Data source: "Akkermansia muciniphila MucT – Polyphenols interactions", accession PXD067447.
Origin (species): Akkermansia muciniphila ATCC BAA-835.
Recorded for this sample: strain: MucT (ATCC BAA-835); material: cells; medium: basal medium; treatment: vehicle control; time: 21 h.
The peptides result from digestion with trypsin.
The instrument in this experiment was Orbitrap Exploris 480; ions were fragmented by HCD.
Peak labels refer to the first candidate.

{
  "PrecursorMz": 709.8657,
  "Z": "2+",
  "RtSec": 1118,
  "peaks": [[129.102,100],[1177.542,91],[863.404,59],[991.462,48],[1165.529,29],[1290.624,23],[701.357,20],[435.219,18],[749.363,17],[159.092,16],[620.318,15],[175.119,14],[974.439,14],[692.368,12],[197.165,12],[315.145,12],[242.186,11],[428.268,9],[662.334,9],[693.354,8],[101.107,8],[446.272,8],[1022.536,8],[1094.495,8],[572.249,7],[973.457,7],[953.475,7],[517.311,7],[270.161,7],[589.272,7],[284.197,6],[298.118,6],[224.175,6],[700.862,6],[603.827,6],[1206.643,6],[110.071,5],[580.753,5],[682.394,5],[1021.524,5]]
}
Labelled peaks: a1 = 101.107, immonium W = 159.092, y1 = 175.119, b2-18 = 224.175, b2 = 242.186, internal-WQ = 315.145, b3 = 428.268, y4 = 446.272, y5 = 517.311, y10^2+ = 589.272, y6 = 620.318, precursor-18^2+ = 700.862, precursor-17^2+ = 701.357, y7 = 749.363, y8 = 863.404, b8 = 973.457, y9-17 = 974.439, y9 = 991.462, y10 = 1177.542, y11 = 1290.624
Best hit: KIWQNECAGTIR - firm, 99%
Molecular formula: C61H99N19O18S; Monoisotopic mass: 1417.7136 Da; Mass error: +2.3 ppm; Share of listed intensity explained: 60%